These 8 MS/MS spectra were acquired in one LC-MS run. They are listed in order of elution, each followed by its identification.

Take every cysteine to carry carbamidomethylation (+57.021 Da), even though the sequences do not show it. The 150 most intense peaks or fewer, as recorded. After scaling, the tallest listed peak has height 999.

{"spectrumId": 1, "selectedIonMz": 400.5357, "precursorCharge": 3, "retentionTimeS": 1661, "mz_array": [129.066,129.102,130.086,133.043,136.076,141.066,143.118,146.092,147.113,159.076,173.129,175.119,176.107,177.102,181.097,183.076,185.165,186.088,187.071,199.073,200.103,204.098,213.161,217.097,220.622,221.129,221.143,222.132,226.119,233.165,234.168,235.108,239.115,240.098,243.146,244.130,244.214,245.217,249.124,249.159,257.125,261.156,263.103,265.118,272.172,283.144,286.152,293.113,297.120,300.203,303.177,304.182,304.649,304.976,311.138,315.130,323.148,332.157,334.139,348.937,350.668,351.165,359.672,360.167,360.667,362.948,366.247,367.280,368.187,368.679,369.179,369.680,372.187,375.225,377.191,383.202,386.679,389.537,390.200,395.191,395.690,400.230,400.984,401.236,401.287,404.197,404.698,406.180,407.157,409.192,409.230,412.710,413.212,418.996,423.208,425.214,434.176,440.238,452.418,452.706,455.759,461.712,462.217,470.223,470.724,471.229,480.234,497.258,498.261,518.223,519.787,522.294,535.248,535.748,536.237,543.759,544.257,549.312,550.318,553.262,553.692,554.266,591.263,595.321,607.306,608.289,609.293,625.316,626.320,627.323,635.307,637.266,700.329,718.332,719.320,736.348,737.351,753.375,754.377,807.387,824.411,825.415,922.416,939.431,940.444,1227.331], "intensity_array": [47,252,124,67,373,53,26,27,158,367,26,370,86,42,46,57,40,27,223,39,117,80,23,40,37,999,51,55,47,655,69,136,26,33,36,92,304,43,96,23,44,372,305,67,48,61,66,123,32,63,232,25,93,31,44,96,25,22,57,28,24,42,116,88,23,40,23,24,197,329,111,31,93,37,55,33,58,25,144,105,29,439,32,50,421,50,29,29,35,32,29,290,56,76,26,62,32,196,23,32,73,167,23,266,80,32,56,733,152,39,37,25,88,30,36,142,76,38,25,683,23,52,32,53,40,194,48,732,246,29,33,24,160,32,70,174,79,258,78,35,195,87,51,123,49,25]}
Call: LFDAQQGHQR
Confidence: 0.99
Calculated mass: 1198.5843 Da
Intensity explained: 50%
From protein: Thioredoxin, putative (EHI_021560, C4M067)
Protein's organism: Entamoeba histolytica
Marked peaks:
159.076	int. DA-28
175.119	y1
186.088	int. QG
187.071	int. DA
200.103	int. AQ
220.622	y3^2
233.165	a2
234.168	a2 isotope
235.108	int. FD-28
257.125	int. QQ
263.103	int. FD
286.152	y2-17
303.177	y2
304.182	y2 isotope
304.649	y5-17^2
315.130	int. DAQ
323.148	int. QGH
334.139	int. FDA
368.679	y6-17^2
369.179	y6-17^2 isotope
369.680	y6-17^2 2nd isotope
377.191	y6^2
404.197	y7-17^2
404.698	y7-17^2 isotope
412.710	y7^2
413.212	y7^2 isotope
423.208	y3-17
440.238	y3
461.712	y8-17^2
462.217	y8-17^2 isotope
470.223	y8^2
470.724	y8^2 isotope
471.229	y8^2 2nd isotope
480.234	y4-17
497.258	y4
498.261	y4 isotope
535.248	y9-17^2
535.748	y9-17^2 isotope
543.759	y9^2
544.257	y9^2 isotope
608.289	y5-17
609.293	y5-17 isotope
625.316	y5
626.320	y5 isotope
627.323	y5 2nd isotope
736.348	y6-17
737.351	y6-17 isotope
753.375	y6
754.377	y6 isotope
807.387	y7-17
824.411	y7
825.415	y7 isotope
922.416	y8-17
939.431	y8

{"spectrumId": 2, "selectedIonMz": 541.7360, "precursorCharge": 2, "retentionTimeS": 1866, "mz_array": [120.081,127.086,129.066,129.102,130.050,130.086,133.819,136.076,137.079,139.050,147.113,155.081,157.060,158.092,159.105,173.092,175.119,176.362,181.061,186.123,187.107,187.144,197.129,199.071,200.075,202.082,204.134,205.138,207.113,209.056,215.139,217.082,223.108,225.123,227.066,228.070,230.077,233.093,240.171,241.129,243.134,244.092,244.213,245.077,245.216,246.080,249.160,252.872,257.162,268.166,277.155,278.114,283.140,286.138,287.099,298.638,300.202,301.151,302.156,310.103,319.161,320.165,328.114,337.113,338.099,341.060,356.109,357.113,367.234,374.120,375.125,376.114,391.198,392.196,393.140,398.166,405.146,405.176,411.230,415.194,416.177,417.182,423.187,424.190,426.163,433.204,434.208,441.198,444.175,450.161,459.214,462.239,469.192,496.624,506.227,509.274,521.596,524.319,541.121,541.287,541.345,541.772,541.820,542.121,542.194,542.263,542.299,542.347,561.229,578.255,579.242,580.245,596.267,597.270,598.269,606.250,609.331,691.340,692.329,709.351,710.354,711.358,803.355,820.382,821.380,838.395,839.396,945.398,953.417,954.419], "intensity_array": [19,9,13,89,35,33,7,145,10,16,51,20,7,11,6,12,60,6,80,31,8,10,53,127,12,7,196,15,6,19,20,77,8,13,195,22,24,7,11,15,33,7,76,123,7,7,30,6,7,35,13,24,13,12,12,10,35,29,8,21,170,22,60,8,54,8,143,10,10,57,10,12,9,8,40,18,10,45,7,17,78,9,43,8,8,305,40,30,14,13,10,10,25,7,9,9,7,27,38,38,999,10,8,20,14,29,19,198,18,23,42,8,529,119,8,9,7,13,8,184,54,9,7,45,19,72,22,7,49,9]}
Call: EDELYNDGK
Confidence: 0.99
Calculated mass: 1081.4564 Da
Intensity explained: 56%
Marked peaks:
129.102	y1-18
130.086	y1-17
136.076	Y immonium
137.079	Y immonium isotope
147.113	y1
186.123	y2-18
187.107	y2-17
202.082	int. ND-28
204.134	y2
205.138	y2 isotope
215.139	int. EL-28
217.082	a2
225.123	int. EL-18
227.066	b2-18
228.070	b2-18 isotope
230.077	int. ND
243.134	int. EL
245.077	b2
246.080	b2 isotope
249.160	int. LY-28
277.155	int. LY
278.114	int. YN
287.099	int. NDG
298.638	y5^2
301.151	y3-18
302.156	y3-18 isotope
319.161	y3
320.165	y3 isotope
356.109	b3-18
357.113	b3-18 isotope
374.120	b3
375.125	b3 isotope
391.198	int. LYN
393.140	int. YND
415.194	y4-18
416.177	y4-17
417.182	y4-17 isotope
433.204	y4
434.208	y4 isotope
450.161	int. YNDG
469.192	b4-18
506.227	int. LYND
578.255	y5-18
579.242	y5-17
580.245	y5-17 isotope
596.267	y5
597.270	y5 isotope
598.269	y5 2nd isotope
691.340	y6-18
692.329	y6-17
709.351	y6
710.354	y6 isotope
711.358	y6 2nd isotope
820.382	y7-18
821.380	y7-18 isotope
838.395	y7
839.396	y7 isotope
953.417	y8
954.419	y8 isotope

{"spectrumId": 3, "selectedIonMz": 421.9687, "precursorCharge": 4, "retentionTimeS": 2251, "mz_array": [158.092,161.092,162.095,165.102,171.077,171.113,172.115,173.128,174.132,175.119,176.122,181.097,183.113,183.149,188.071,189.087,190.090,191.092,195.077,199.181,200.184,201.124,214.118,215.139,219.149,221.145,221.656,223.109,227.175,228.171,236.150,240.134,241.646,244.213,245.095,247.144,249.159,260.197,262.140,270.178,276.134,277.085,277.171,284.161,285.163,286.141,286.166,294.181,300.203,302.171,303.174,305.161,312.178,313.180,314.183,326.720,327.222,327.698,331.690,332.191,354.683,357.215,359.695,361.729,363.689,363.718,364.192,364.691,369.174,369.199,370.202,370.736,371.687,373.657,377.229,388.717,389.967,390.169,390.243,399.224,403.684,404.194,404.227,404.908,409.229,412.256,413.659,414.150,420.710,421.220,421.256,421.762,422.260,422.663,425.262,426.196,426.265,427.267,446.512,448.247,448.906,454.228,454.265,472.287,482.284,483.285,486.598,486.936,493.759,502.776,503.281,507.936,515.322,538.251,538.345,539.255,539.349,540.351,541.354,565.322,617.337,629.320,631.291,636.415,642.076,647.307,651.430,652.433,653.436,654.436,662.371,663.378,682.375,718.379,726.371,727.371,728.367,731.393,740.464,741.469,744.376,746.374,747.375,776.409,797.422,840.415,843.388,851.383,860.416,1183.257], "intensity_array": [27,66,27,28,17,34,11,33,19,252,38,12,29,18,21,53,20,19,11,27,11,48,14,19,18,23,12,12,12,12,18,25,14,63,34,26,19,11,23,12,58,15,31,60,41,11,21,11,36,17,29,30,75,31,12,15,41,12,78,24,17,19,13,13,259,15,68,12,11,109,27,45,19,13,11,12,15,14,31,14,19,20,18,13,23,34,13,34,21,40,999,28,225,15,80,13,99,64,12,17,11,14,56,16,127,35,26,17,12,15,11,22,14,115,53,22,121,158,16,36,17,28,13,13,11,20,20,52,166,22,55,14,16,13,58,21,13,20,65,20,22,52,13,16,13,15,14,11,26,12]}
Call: VKELM(ox)EVNPM(ox)IGHR
Confidence: 0.99
Calculated mass: 1683.8436 Da
Intensity explained: 26%
From protein: Pyruvate, phosphate dikinase (PPDK, P37213)
Protein's organism: Entamoeba histolytica
Marked peaks:
158.092	y1-17
175.119	y1
176.122	y1 isotope
228.171	b2
241.646	y4^2
312.178	y2
313.180	y2 isotope
314.183	y2 2nd isotope
331.690	y6-64^2
332.191	y6-64^2 isotope
357.215	b3
363.689	y6^2
364.192	y6^2 isotope
364.691	y6^2 2nd isotope
369.199	y3
370.202	y3 isotope
390.169	int. ELM(ox)
482.284	y4
483.285	y4 isotope
565.322	y5-64
617.337	b5
629.320	y5
662.371	y6-64
663.378	y6-64 isotope
682.375	b6-64
718.379	a6
726.371	y6
727.371	y6 isotope
746.374	b6
747.375	b6 isotope
840.415	y7

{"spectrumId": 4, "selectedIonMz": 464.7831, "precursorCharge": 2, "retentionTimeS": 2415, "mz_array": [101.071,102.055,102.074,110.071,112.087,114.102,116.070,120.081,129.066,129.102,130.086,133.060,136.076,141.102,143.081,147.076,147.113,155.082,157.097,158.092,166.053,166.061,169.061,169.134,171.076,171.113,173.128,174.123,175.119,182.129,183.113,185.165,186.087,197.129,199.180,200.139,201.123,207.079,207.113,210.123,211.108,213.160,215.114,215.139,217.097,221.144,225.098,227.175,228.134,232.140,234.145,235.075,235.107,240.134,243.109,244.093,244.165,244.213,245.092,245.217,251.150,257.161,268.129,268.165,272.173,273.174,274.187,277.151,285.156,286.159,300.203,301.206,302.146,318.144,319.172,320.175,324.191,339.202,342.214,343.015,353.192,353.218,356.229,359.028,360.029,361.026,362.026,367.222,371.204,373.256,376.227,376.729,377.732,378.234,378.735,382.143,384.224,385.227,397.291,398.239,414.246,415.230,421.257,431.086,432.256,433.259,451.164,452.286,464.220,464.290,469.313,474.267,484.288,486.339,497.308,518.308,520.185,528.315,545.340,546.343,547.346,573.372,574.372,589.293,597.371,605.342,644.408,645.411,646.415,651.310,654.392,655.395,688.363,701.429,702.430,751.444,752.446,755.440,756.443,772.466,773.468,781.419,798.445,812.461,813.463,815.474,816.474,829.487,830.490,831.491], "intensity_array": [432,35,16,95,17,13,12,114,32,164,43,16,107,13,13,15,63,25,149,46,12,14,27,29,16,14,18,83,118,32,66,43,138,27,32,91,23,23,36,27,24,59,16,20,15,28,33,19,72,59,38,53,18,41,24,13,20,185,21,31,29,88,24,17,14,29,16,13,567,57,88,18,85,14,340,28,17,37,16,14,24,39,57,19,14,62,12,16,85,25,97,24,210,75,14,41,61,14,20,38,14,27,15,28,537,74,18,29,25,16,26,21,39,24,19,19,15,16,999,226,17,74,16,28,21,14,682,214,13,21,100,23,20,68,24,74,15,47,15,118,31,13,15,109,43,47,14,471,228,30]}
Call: VGQVLISGR
Confidence: 0.99
Calculated mass: 927.5502 Da
Intensity explained: 70%
From protein: Ribosomal protein L10, putative (EHI_044810, C4LTA0)
Protein's organism: Entamoeba histolytica
Marked peaks:
101.071	Q immonium
102.074	Q immonium isotope
112.087	R-17 immonium
129.102	a2
157.097	b2
158.092	y1-17
173.128	int. IS-28
175.119	y1
183.113	int. IS-18
185.165	int. VL-28
186.087	int. GQ
199.180	int. LI-28
200.139	int. QV-28
201.123	int. IS
213.160	int. VL
215.114	y2-17
227.175	int. LI
228.134	int. QV
232.140	y2
257.161	a3
268.129	b3-17
273.174	y5^2
285.156	b3
286.159	b3 isotope
302.146	y3-17
319.172	y3
320.175	y3 isotope
356.229	a4
377.732	y7-18^2
378.234	y7-18^2 isotope
378.735	y7-18^2 2nd isotope
384.224	b4
385.227	b4 isotope
398.239	int. GQVL
414.246	y4-18
415.230	y4-17
432.256	y4
433.259	y4 isotope
469.313	a5
497.308	b5
528.315	y5-17
545.340	y5
546.343	y5 isotope
547.346	y5 2nd isotope
644.408	y6
645.411	y6 isotope
646.415	y6 2nd isotope
755.440	y7-17
756.443	y7-17 isotope
772.466	y7
773.468	y7 isotope
812.461	y8-17
813.463	y8-17 isotope
829.487	y8
830.490	y8 isotope
831.491	y8 2nd isotope
Probably mixed in: M(ox)SFSSSPGLIHSK [z=3] - y1 147.113, y2 234.145, b2 235.075, y3 371.204, b3 382.143, y4 484.288, y5 597.371, y6 654.392, y7 751.444

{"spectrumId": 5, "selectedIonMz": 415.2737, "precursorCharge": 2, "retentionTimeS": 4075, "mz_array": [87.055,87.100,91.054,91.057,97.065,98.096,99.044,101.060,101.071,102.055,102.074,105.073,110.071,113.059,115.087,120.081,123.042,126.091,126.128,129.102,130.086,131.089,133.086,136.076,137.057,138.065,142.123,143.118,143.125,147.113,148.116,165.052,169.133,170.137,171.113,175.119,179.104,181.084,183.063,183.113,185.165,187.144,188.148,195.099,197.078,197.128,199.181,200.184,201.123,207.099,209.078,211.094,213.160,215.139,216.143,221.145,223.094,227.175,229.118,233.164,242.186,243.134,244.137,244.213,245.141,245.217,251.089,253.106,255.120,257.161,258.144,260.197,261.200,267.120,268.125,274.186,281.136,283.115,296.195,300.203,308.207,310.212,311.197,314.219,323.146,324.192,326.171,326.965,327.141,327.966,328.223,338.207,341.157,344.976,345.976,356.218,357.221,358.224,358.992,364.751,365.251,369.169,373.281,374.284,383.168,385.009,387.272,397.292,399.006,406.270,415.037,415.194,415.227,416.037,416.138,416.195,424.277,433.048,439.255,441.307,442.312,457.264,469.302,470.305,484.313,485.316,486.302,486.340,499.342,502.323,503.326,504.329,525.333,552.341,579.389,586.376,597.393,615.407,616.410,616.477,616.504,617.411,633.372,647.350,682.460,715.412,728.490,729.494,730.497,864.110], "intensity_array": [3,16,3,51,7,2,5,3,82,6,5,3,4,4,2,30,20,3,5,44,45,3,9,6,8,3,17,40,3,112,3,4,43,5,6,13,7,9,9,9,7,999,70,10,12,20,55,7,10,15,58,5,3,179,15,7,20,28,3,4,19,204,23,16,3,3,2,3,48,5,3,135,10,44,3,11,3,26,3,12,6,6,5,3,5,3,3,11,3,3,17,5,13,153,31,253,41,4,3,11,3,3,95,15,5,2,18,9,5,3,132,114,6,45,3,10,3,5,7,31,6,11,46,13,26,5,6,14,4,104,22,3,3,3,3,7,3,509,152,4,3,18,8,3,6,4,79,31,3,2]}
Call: TLLELIK
Confidence: 0.90
Not ruled out: TIIEIIK (0.05)
Calculated mass: 828.5321 Da
Intensity explained: 70%
Marked peaks (first sequence):
102.055	E immonium
129.102	y1-18
130.086	y1-17
131.089	y1-17 isotope
147.113	y1
148.116	y1 isotope
187.144	a2
188.148	a2 isotope
197.128	b2-18
199.181	int. LL-28
200.184	int. LL-28 isotope
215.139	b2
216.143	b2 isotope
227.175	int. LL
242.186	y2-18
243.134	int. LE
244.137	int. LE isotope
245.141	int. LE 2nd isotope
260.197	y2
261.200	y2 isotope
308.207	y5^2
310.212	b3-18
328.223	b3
338.207	int. LLE-18
356.218	int. LLE
357.221	int. LLE isotope
358.224	int. LLE 2nd isotope
364.751	y6^2
365.251	y6^2 isotope
373.281	y3
374.284	y3 isotope
406.270	prec-18^2
439.255	b4-18
457.264	b4
469.302	int. LLEL
470.305	int. LLEL isotope
484.313	y4-18
485.316	y4-18 isotope
502.323	y4
503.326	y4 isotope
504.329	y4 2nd isotope
552.341	b5-18
597.393	y5-18
615.407	y5
616.410	y5 isotope
617.411	y5 2nd isotope
728.490	y6
729.494	y6 isotope
730.497	y6 2nd isotope

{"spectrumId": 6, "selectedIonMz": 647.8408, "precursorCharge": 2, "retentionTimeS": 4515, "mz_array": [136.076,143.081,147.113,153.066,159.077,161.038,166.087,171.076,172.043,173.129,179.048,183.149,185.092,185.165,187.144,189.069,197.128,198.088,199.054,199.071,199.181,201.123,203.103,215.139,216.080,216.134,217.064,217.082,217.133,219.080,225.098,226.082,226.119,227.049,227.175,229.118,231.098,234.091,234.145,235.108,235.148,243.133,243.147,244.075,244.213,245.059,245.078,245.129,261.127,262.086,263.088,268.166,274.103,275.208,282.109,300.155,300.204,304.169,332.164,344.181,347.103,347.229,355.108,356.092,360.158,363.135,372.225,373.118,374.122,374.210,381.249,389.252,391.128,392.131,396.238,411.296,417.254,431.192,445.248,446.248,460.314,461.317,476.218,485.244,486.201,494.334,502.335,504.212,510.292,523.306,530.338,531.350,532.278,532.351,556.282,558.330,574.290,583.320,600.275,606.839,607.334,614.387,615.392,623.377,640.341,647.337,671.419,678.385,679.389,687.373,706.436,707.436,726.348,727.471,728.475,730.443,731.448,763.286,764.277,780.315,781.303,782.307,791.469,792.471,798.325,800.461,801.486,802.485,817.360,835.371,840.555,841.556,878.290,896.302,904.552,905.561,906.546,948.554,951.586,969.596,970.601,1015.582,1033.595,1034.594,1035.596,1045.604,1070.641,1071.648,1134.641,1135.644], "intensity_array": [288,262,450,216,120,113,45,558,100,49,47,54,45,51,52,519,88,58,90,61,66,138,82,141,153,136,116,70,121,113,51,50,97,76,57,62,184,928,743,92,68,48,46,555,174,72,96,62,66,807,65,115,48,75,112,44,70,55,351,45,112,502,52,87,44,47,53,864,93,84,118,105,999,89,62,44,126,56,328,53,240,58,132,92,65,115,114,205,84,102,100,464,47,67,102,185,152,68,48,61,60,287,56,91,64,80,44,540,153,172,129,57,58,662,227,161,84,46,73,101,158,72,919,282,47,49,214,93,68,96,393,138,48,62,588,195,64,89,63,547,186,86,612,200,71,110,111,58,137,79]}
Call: CTEILM(ox)ALLSK
Confidence: 0.99
Calculated mass: 1293.6672 Da
Intensity explained: 65%
From protein: Actin, putative (EHI_008780, C4M0P2)
Protein's organism: Entamoeba histolytica
Marked peaks:
147.113	y1
173.129	int. LS-28
199.181	int. IL-28
201.123	int. LS
203.103	int. TE-28
215.139	int. EI-28
216.134	y2-18
219.080	int. M(ox)A
227.175	int. IL
231.098	int. TE
234.091	a2
234.145	y2
235.148	y2 isotope
243.133	int. EI
244.075	b2-18
245.078	b2-18 isotope
261.127	int. LM(ox)
262.086	b2
263.088	b2 isotope
332.164	int. LM(ox)A
344.181	int. TEI
347.229	y3
363.135	a3
373.118	b3-18
374.122	b3-18 isotope
374.210	int. ILM(ox)
391.128	b3
392.131	b3 isotope
396.238	y7^2
445.248	int. ILM(ox)A
446.248	int. ILM(ox)A isotope
460.314	y4
461.317	y4 isotope
476.218	a4
486.201	b4-18
504.212	b4
531.350	y5
532.351	y5 isotope
614.387	y6-64
615.392	y6-64 isotope
678.385	y6
679.389	y6 isotope
727.471	y7-64
728.475	y7-64 isotope
791.469	y7
792.471	y7 isotope
817.360	b7-18
835.371	b7
840.555	y8-64
841.556	y8-64 isotope
904.552	y8
905.561	y8 isotope
969.596	y9-64
970.601	y9-64 isotope
1015.582	y9-18
1033.595	y9
1034.594	y9 isotope
1035.596	y9 2nd isotope
1070.641	y10-64
1071.648	y10-64 isotope
1134.641	y10
1135.644	y10 isotope

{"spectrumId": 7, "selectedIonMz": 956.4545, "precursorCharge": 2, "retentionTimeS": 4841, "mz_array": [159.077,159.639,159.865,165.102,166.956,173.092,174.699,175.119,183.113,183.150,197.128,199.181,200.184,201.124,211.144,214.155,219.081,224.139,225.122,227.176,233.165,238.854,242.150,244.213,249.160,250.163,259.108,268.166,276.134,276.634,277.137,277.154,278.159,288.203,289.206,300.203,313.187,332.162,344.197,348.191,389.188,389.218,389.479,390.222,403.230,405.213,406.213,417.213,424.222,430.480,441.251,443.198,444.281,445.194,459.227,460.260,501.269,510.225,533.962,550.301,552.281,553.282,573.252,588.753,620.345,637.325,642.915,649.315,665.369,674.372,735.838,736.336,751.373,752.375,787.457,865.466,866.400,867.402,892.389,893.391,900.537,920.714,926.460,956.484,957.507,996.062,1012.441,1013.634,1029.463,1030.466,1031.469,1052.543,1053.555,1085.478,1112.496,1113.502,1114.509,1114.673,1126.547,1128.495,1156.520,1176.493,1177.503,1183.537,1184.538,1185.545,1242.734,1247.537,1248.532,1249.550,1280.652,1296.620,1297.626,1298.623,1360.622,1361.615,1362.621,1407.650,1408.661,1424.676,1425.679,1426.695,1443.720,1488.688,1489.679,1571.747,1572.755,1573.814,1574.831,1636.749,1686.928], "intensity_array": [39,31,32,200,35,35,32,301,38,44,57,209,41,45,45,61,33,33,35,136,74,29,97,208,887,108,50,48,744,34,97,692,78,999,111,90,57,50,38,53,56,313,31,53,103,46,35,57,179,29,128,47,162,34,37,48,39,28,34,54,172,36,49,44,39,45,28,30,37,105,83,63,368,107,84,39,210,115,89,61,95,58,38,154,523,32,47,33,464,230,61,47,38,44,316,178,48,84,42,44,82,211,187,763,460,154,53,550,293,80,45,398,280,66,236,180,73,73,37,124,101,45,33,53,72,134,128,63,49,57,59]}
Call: YIFQLAM(ox)YDNSFDIR
Confidence: 0.99
Calculated mass: 1910.8873 Da
Intensity explained: 71%
From protein: Adapter-related protein complex 3 (AP-3) subunit, putative (EHI_083430, B1N424)
Protein's organism: Entamoeba histolytica
Marked peaks:
175.119	y1
214.155	int. QL-28
219.081	int. AM(ox)
242.150	int. QL
249.160	a2
250.163	a2 isotope
276.134	int. FQ
277.137	int. FQ isotope
277.154	b2
278.159	b2 isotope
288.203	y2
289.206	y2 isotope
313.187	int. QLA
332.162	int. LAM(ox)
389.218	int. IFQ
390.222	int. IFQ isotope
403.230	y3
424.222	b3
550.301	y4
552.281	b4
553.282	b4 isotope
588.753	y9^2
637.325	y5
665.369	b5
735.838	y12-18^2
736.336	y12-18^2 isotope
751.373	y6
752.375	y6 isotope
866.400	y7
867.402	y7 isotope
1012.441	y8-17
1029.463	y8
1030.466	y8 isotope
1031.469	y8 2nd isotope
1112.496	y9-64
1113.502	y9-64 isotope
1114.509	y9-64 2nd isotope
1176.493	y9
1177.503	y9 isotope
1183.537	y10-64
1184.538	y10-64 isotope
1185.545	y10-64 2nd isotope
1247.537	y10
1248.532	y10 isotope
1296.620	y11-64
1297.626	y11-64 isotope
1298.623	y11-64 2nd isotope
1360.622	y11
1361.615	y11 isotope
1362.621	y11 2nd isotope
1424.676	y12-64
1425.679	y12-64 isotope
1426.695	y12-64 2nd isotope
1488.688	y12
1489.679	y12 isotope
1571.747	y13-64
1572.755	y13-64 isotope

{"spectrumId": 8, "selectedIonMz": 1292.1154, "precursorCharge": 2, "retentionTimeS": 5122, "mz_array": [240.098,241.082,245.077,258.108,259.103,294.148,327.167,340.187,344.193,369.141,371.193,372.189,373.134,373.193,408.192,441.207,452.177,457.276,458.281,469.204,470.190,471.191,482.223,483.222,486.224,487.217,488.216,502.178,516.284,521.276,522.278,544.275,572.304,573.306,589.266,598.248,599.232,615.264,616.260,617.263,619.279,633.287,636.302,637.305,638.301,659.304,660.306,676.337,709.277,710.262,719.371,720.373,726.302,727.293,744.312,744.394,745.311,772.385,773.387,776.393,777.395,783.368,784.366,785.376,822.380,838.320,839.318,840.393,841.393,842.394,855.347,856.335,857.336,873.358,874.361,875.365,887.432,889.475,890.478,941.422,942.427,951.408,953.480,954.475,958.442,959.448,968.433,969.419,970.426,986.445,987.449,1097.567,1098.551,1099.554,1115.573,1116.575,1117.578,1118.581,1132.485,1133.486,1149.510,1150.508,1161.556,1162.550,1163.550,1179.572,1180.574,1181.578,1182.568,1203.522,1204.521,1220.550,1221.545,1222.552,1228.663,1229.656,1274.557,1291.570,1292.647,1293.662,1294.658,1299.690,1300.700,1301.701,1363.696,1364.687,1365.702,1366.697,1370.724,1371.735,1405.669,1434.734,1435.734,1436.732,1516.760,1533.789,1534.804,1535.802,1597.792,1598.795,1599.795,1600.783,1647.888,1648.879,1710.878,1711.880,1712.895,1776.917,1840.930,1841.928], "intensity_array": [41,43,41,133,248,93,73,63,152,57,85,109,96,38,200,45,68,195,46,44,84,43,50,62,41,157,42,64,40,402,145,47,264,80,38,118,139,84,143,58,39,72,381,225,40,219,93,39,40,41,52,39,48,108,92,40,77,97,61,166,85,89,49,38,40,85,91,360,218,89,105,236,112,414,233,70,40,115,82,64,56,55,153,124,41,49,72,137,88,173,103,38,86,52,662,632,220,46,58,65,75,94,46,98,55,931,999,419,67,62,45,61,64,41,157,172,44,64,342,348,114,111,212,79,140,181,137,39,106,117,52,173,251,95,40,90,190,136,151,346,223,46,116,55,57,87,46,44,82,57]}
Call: SGNLDEQEIYAALPELGFDLNM(ox)K
Confidence: 0.99
Calculated mass: 2582.2210 Da
Intensity explained: 76%
From protein: Grainin 1 (EHI_167300, C4MAF9)
Protein's organism: Entamoeba histolytica
Marked peaks:
240.098	int. EQ-18
245.077	int. DE
258.108	int. EQ
259.103	b3
294.148	y2
340.187	int. LPE
344.193	a4
371.193	int. QEI
372.189	b4
373.134	int. DEQ
373.193	b4 isotope
408.192	y3
457.276	y4-64
458.281	y4-64 isotope
469.204	b5-18
470.190	b5-17
471.191	b5-17 isotope
487.217	b5
488.216	b5 isotope
502.178	int. DEQE
521.276	y4
522.278	y4 isotope
544.275	int. PELGF
572.304	y5-64
573.306	y5-64 isotope
598.248	b6-18
599.232	b6-17
616.260	b6
617.263	b6 isotope
619.279	y5-17
636.302	y5
637.305	y5 isotope
659.304	int. PELGFD
660.306	int. PELGFD isotope
719.371	y6-64
720.373	y6-64 isotope
726.302	b7-18
727.293	b7-17
744.312	b7
745.311	b7 isotope
776.393	y7-64
777.395	y7-64 isotope
783.368	y6
784.366	y6 isotope
785.376	y6 2nd isotope
822.380	y7-18
840.393	y7
841.393	y7 isotope
842.394	y7 2nd isotope
855.347	b8-18
856.335	b8-17
857.336	b8-17 isotope
873.358	b8
874.361	b8 isotope
875.365	b8 2nd isotope
889.475	y8-64
890.478	y8-64 isotope
953.480	y8
954.475	y8 isotope
968.433	b9-18
969.419	b9-17
970.426	b9-17 isotope
986.445	b9
987.449	b9 isotope
1115.573	y10-64
1116.575	y10-64 isotope
1117.578	y10-64 2nd isotope
1118.581	y10-64 3rd isotope
1132.485	b10-17
1133.486	b10-17 isotope
1149.510	b10
1150.508	b10 isotope
1161.556	y10-18
1162.550	y10-17
1163.550	y10-17 isotope
1179.572	y10
1180.574	y10 isotope
1181.578	y10 2nd isotope
1203.522	b11-17
1204.521	b11-17 isotope
1220.550	b11
1221.545	b11 isotope
1222.552	b11 2nd isotope
1228.663	y11-64
1229.656	y11-64 isotope
1274.557	b12-17
1299.690	y12-64
1363.696	y12
1370.724	y13-64
1371.735	y13-64 isotope
1434.734	y13
1435.734	y13 isotope
1436.732	y13 2nd isotope
1533.789	y14-64
1597.792	y14
1710.878	y15
1711.880	y15 isotope
1712.895	y15 2nd isotope

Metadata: Sample organism: Entamoeba histolytica HM-1:IMSS. Conditions of this sample: strain: HM-1:IMSS; material: trophozoites; genotype: HA-EhRacM overexpression; treatment: DSP crosslinking; medium: BIS medium; extract: anti-HA co-immunoprecipitation eluate. Proteolytic enzyme: trypsin. The experiment used Orbitrap Fusion Lumos as its mass spectrometer.